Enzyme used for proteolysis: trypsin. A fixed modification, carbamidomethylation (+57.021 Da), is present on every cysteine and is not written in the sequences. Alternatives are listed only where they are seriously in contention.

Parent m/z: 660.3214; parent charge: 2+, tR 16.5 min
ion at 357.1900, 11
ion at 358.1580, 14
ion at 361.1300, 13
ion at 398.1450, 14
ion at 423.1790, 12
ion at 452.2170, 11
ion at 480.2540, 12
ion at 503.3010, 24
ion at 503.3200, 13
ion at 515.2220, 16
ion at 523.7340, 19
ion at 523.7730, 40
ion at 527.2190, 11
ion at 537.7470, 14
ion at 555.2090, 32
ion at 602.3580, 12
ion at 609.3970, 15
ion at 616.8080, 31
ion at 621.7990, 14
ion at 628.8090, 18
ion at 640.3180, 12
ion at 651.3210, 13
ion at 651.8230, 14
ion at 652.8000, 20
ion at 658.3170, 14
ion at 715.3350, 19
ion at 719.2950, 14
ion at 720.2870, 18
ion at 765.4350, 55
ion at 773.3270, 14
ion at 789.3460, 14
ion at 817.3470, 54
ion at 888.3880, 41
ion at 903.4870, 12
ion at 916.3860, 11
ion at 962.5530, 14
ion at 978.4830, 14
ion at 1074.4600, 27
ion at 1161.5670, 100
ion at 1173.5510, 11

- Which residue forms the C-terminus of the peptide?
  Lysine, i.e. K.

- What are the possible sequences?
  SADSGHYVAWVK (very strong, 99%)

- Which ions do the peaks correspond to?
  y4 503.3010
y5 602.3580
y6 765.4350
y8(2+) 480.2540
y9(2+) 523.7730
y10 1161.5670
y11(2+) 616.8080
b4 361.1300
b6 555.2090
b8 817.3470
b9 888.3880
b10 1074.4600
b11 1173.5510
a6 527.2190
a8 789.3460
prec-H2O(2+) 651.3210
VAW internal 357.1900
prec-H2O(2+) isotope 651.8230

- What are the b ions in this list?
  b4, b6, b8, b9, b10 and b11.